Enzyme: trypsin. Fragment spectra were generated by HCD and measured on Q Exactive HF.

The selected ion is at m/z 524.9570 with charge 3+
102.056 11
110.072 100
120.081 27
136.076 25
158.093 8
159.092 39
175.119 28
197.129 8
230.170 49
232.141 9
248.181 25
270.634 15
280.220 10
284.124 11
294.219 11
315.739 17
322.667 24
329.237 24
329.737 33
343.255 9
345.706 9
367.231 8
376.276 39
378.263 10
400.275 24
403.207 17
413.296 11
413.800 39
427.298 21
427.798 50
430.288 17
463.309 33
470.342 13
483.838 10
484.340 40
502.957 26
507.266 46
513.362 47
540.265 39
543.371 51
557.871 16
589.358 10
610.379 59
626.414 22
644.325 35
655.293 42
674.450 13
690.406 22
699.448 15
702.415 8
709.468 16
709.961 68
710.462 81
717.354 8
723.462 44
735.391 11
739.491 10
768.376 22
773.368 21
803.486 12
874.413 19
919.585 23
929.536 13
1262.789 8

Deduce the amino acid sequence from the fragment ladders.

The neutral mass calculated from the precursor m/z 524.9570 and charge 3+ is 1571.849 Da.

y series (read from the C-terminus; start 19.018, water plus a proton):
y1 175.119: +156.101 = R
y ion 507.266: +332.147 = a stretch that the mass alone does not identify
y ion 644.325: +137.059 = H
y ion 773.368: +129.043 = E
y ion 874.413: +101.045 = T
From the final y ion to the full peptide (MH+): 698.44 = a stretch that the mass alone does not identify

b series from the N-terminal end, starting value H+ (1.007):
b1 329.237: +328.230 = V with the terminal +229.16
b2 400.275: +71.038 = A
b3 513.362: +113.087 = L/I
b4 699.448: +186.086 = W
b6 929.536: +230.088 = perhaps E + T (order unknown)

Partial sequence: (tmt)-VALWTEH[gap 332.147]R. L stands for leucine or isoleucine, which have the same mass.

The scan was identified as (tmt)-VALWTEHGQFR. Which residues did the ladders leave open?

332.147 = GQF (calculated 332.148)
Total: 1571.841 Da calculated, 1571.849 Da from the precursor.

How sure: 0.99
Identified fragments: imm. E at 102.056 | imm. H at 110.072 | imm. F at 120.081 | y1-NH3 at 158.093 | imm. W at 159.092 | y1 at 175.119 | whole tag at 230.170 | y5++ at 322.667 | b1 at 329.237 | b2 at 400.275 | y4 at 507.266 | b3 at 513.362 | y5 at 644.325 | b4 at 699.448 | y6 at 773.368 | y7 at 874.413 | b6 at 929.536